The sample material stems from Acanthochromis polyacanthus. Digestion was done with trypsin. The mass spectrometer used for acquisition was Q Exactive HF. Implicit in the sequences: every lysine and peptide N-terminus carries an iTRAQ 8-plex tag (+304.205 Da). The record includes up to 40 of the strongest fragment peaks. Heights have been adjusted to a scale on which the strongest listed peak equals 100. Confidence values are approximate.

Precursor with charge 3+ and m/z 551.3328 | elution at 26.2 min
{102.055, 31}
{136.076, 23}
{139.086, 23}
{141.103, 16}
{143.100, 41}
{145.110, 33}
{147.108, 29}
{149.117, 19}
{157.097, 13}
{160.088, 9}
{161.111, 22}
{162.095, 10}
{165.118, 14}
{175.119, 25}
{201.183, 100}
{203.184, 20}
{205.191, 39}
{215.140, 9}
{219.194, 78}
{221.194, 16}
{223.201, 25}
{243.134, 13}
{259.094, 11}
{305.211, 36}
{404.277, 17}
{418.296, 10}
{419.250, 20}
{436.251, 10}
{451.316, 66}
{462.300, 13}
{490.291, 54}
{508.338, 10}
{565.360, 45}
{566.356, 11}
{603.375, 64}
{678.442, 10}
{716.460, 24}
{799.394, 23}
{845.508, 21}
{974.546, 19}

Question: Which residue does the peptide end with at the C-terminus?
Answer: K (lysine).

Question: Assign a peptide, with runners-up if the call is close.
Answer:
  NALLEEINK (confidence 99%)

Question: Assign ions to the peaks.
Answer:
y1: 451.316
b3: 603.375
b2: 490.291
y2: 565.360
cleaved tag: 305.211
Imm-E: 102.055
b4: 716.460
b5: 845.508
b1: 419.250
b6: 974.546
a2: 462.300
y3: 678.442

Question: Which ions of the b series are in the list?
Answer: b1, b2, b3, b4, b5 and b6.

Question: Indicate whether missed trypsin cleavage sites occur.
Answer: Count: 0.

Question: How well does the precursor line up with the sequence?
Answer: Calculated m/z 551.3328 implies an error of 0.0 ppm.